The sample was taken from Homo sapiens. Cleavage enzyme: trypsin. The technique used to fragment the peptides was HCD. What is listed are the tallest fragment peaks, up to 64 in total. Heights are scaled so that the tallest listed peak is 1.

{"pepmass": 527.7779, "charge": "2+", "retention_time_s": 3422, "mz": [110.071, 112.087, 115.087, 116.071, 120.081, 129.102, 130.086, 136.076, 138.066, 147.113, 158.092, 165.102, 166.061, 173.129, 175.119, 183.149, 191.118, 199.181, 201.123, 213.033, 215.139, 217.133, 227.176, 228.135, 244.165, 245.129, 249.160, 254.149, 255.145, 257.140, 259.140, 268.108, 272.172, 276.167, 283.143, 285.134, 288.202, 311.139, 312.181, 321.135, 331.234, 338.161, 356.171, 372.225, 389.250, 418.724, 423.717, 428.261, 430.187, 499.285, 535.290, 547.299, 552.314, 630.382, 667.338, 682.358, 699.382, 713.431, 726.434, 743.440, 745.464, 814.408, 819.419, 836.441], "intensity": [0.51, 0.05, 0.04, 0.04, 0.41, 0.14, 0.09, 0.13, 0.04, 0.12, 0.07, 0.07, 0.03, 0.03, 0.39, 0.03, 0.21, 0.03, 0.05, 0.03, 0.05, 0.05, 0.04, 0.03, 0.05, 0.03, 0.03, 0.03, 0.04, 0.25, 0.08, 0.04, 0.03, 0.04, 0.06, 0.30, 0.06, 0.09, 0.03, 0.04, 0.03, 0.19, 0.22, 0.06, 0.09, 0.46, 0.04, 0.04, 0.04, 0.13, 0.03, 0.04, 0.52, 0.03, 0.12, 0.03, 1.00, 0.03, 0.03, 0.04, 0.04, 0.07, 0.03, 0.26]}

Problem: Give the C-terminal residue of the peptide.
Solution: R = arginine.

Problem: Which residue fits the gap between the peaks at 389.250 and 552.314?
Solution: A gap of 163.064 fits tyrosine (Y), residue mass 163.063.

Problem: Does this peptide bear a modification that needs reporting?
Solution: The answer is no.

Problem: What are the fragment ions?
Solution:
- imm(H), 110.071
- imm(R-NH3), 112.087
- imm(F), 120.081
- imm(Y), 136.076
- y1-NH3, 158.092
- y1, 175.119
- a2, 191.118
- int LT, 215.139
- int FH-CO, 257.140
- y2-NH3, 259.140
- y2, 276.167
- int FY-CO, 283.143
- int FH, 285.134
- int FY, 311.139
- b3-H2O, 338.161
- b3, 356.171
- y3-NH3, 372.225
- y3, 389.250
- y6(2+), 418.724
- y4-NH3, 535.290
- y4, 552.314
- y5-NH3, 682.358
- y5, 699.382
- y6-NH3, 819.419
- y6, 836.441

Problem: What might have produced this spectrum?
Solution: AFHFYLTR
P(correct): 99%

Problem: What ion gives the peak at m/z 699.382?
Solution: m/z 699.382: y5, the last 5 residues (FYLTR), charge 1+.